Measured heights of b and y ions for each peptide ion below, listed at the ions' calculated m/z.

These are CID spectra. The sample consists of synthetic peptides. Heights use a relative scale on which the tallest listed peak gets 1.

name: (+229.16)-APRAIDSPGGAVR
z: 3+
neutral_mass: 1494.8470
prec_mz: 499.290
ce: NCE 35
m/z	Intensität	Zuordnung
175.119	0.040	y1
230.137	0.010	y5 2+
277.684	0.040	b3 2+
278.664	0.020	y6 2+
301.207	0.020	b1
313.203	0.010	b4 2+
369.745	0.020	b5 2+
427.258	1.000	b6 2+
436.235	0.020	y9 2+
459.267	0.030	y5
470.774	0.080	b7 2+
471.754	0.020	y10 2+
556.320	0.080	y6
576.322	0.040	b10 2+
598.331	0.040	y12 2+
611.841	0.170	b11 2+
625.398	0.020	b4
643.352	0.320	y7
661.375	0.150	b12 2+
758.379	0.020	y8

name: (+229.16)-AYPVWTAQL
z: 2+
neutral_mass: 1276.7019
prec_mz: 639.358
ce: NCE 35
m/z	Intensität	Zuordnung
260.160	0.273	y2
301.207	0.182	b1
331.198	1.000	y3
432.245	0.182	y4
561.323	0.364	b3
618.325	0.273	y5
660.392	0.545	b4
717.393	0.182	y6
814.446	0.091	y7
846.471	0.909	b5
947.519	0.364	b6
1018.556	0.909	b7

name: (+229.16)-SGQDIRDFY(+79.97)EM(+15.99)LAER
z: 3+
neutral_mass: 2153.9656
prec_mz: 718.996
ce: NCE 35
m/z	Intensität	Zuordnung
304.162	0.010	y2
375.199	0.020	y3
443.751	0.020	b6 2+
488.283	0.010	y4
501.264	0.060	b7 2+
502.282	0.040	b3
617.309	0.800	b4
635.318	0.020	y5
696.313	0.020	b9 2+
730.393	0.020	b5
760.835	0.140	b10 2+
769.839	1.000	y11 2+
827.353	0.020	y12 2+
834.352	0.020	b11 2+
891.382	0.030	y13 2+
926.413	0.030	b13 2+
990.934	0.050	b14 2+
1154.459	0.020	y8
1269.486	0.020	y9

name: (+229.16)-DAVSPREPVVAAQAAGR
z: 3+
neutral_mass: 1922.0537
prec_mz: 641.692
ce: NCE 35
m/z	Intensität	Zuordnung
232.140	0.020	y2
287.159	0.010	y6 2+
303.178	0.040	y3
345.197	0.300	b1
372.212	0.010	y8 2+
374.215	0.070	y4
416.234	0.170	b2
428.248	0.610	b6 2+
470.272	0.110	y10 2+
492.769	0.520	b7 2+
502.273	0.080	y5
515.303	0.380	b3
534.793	0.040	y11 2+
541.296	0.110	b8 2+
573.310	0.260	y6
590.830	0.390	b9 2+
602.335	0.580	b4
612.844	0.090	y12 2+
644.347	0.140	y7
661.370	0.260	y13 2+
675.883	0.460	b11 2+
699.387	0.030	b5
704.886	0.220	y14 2+
711.401	0.260	b12 2+
743.416	0.410	y8
754.421	0.290	y15 2+
775.430	0.360	b13 2+
789.939	0.800	y16 2+
810.949	0.280	b14 2+
842.484	0.090	y9
846.468	0.310	b15 2+
855.489	0.020	b6
874.978	0.250	b16 2+
939.537	1.000	y10
1068.580	0.220	y11
1180.652	0.020	b9
1279.721	0.010	b10
1421.795	0.010	b12

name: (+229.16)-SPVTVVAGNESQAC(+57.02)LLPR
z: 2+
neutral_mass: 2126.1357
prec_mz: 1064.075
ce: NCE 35
m/z	Intensität	Zuordnung
317.202	0.130	b1
385.256	0.040	y3
414.255	0.020	b2
498.340	0.040	y4
513.323	0.170	b3
614.371	0.380	b4
658.370	0.110	y5
713.440	0.540	b5
729.408	0.130	y6
807.917	0.010	y15 2+
812.508	0.600	b6
857.466	0.080	y7
883.545	0.420	b7
905.978	0.040	y17 2+
940.567	0.100	b8
944.498	0.390	y8
1054.609	0.080	b9
1073.541	0.080	y9
1183.652	0.180	b10
1187.584	0.170	y10
1244.605	0.860	y11
1270.684	0.050	b11
1315.642	1.000	y12
1398.743	0.080	b12
1414.711	0.850	y13
1469.780	0.080	b13
1513.779	0.220	y14
1614.827	0.260	y15
1629.810	0.030	b14
1713.895	0.030	y16
1742.894	0.060	b15
1810.948	0.490	y17
1855.979	0.110	b16
1953.031	0.020	b17

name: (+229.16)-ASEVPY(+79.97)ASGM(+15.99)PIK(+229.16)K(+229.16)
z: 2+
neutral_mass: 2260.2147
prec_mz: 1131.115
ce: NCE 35
m/z	Intensität	Zuordnung
376.276	0.140	y1
388.239	0.060	b2
517.282	0.530	b3
616.350	1.000	b4
733.534	0.150	y2
774.917	0.060	y9 2+
823.443	0.070	y10 2+
846.618	0.020	y3
872.977	0.060	y11 2+
937.499	0.020	y12 2+
943.670	0.590	y4
956.433	0.050	b6
981.015	0.090	y13 2+
1027.470	0.110	b7
1090.706	0.660	y5
1114.502	0.160	b8
1147.727	0.050	y6
1171.523	0.060	b9
1234.759	0.080	y7
1305.797	0.030	y8
1318.559	0.160	b10
1528.696	0.060	b12
1548.826	0.130	y9
1645.879	0.630	y10
1744.947	0.070	y11
1885.953	0.090	b13
1961.022	0.020	y13

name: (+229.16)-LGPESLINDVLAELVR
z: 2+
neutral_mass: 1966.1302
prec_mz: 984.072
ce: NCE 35
m/z	Intensität	Zuordnung
387.271	0.110	y3
497.328	0.020	b3
516.314	0.040	y4
587.351	0.070	y5
626.371	0.330	b4
627.874	0.070	y11 2+
700.435	0.110	y6
713.403	0.270	b5
799.504	1.000	y7
826.487	0.400	b6
914.531	0.100	y8
939.571	0.230	b7
1028.573	0.310	y9
1053.614	0.120	b8
1141.658	0.350	y10
1168.641	0.860	b9
1254.742	0.170	y11
1267.710	0.210	b10
1341.774	0.410	y12
1380.794	0.130	b11
1451.831	0.090	b12
1470.816	0.030	y13
1567.869	0.270	y14
1580.873	0.140	b13
1624.891	0.600	y15
1693.957	0.060	b14
1793.026	0.100	b15

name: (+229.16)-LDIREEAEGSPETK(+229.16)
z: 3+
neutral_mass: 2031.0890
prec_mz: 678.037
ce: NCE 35
m/z	Intensität	Zuordnung
343.254	0.070	b1
352.213	0.080	y4 2+
364.237	0.020	b4 2+
376.276	0.050	y1
428.758	0.030	b5 2+
458.281	1.000	b2
477.323	0.180	y2
493.279	0.110	b6 2+
528.798	0.050	b7 2+
571.365	0.030	b3
588.801	0.020	y9 2+
593.319	0.310	b8 2+
606.366	0.050	y3
621.830	0.070	b9 2+
665.346	0.190	b10 2+
703.419	0.260	y4
731.373	0.020	y11 2+
778.394	0.170	b12 2+
787.915	0.840	y12 2+
790.451	0.030	y5
828.918	0.020	b13 2+
845.428	0.050	y13 2+
847.472	0.160	y6
976.515	0.020	y7
1047.552	0.050	y8
1176.595	0.010	y9
1185.631	0.010	b8
1329.685	0.020	b10

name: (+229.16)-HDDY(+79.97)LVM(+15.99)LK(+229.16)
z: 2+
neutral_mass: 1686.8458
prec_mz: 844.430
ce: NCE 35
m/z	Intensität	Zuordnung
367.229	0.160	b1
368.235	0.020	y4 2+
376.276	0.540	y1
424.777	0.010	y5 2+
477.202	0.020	b5 2+
482.256	0.520	b2
489.360	0.280	y2
546.292	0.010	y6 2+
597.283	1.000	b3
600.254	0.040	b7 2+
636.395	0.260	y3
656.796	0.010	b8 2+
735.464	0.140	y4
848.548	0.010	y5
953.397	0.160	b5
1052.465	0.300	b6
1091.577	0.560	y6
1199.500	0.220	b7
1206.604	0.430	y7
1312.585	0.210	b8
1321.631	0.190	y8

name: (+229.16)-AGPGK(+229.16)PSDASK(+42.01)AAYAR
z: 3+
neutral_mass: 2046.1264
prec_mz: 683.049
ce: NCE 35
m/z	Intensität	Zuordnung
301.207	0.060	b1
358.229	0.050	b2
409.219	0.020	y3
435.284	0.270	b5 2+
480.257	0.020	y4
512.303	0.020	b4
527.326	0.020	b7 2+
541.267	0.010	y10 2+
551.294	0.030	y5
584.840	1.000	b8 2+
620.359	0.050	b9 2+
663.875	0.050	b10 2+
721.399	0.020	y6
748.927	0.080	b11 2+
768.423	0.030	y12 2+
784.446	0.120	b12 2+
796.933	0.030	y13 2+
808.431	0.050	y7
819.964	0.170	b13 2+
845.460	0.090	y14 2+
869.561	0.040	b5
873.970	0.180	y15 2+
879.468	0.510	y8
901.496	0.080	b14 2+
937.015	0.130	b15 2+
994.495	0.030	y9
1081.527	0.020	y10
1178.580	0.210	y11

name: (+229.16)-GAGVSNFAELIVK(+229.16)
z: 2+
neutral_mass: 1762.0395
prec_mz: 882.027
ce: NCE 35
m/z	Intensität	Zuordnung
287.192	0.110	b1
358.229	0.180	b2
376.276	0.910	y1
415.250	0.360	b3
475.344	0.880	y2
514.319	0.510	b4
588.428	0.560	y3
601.351	0.210	b5
701.512	0.640	y4
715.394	0.550	b6
830.555	0.340	y5
862.462	0.460	b7
901.592	0.410	y6
933.499	0.380	b8
1048.660	0.290	y7
1062.542	1.000	b9
1162.703	0.250	y8
1175.626	0.840	b10
1249.735	0.640	y9
1288.710	0.880	b11
1348.804	0.080	y10
1387.778	0.700	b12
1405.825	0.280	y11
1476.862	0.110	y12

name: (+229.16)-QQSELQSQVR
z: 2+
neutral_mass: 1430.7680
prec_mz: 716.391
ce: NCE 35
m/z	Intensität	Zuordnung
274.187	0.043	y2
309.172	0.019	y5 2+
358.229	0.451	b1
402.246	0.068	y3
473.751	0.012	y8 2+
486.287	0.383	b2
489.278	0.228	y4
573.319	0.216	b3
617.337	0.148	y5
702.362	1.000	b4
730.421	0.605	y6
815.446	0.549	b5
859.463	0.179	y7
943.505	0.617	b6
946.495	0.519	y8
1030.537	0.179	b7
1074.554	0.549	y9
1158.595	0.315	b8
1257.664	0.481	b9

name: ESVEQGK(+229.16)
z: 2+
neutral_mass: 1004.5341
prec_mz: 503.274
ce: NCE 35
m/z	Intensität	Zuordnung
316.150	0.040	b3
345.703	0.110	y4 2+
376.276	0.140	y1
395.237	0.110	y5 2+
433.297	1.000	y2
438.753	0.020	y6 2+
445.193	0.120	b4
561.356	0.460	y3
573.251	0.120	b5
630.273	0.030	b6
690.398	0.180	y4
789.467	0.020	y5

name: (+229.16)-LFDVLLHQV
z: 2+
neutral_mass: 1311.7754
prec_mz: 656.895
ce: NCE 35
m/z	Intensität	Zuordnung
246.145	0.030	y2
248.648	0.020	y4 2+
343.254	0.020	b1
383.204	0.110	y3
485.771	0.010	y8 2+
490.323	0.010	b2
496.288	0.030	y4
534.326	0.220	b7 2+
598.355	1.000	b8 2+
605.350	0.200	b3
609.372	0.020	y5
704.418	0.090	b4
708.440	0.080	y6
817.502	0.280	b5
930.586	0.660	b6
970.536	0.010	y8
1067.645	0.100	b7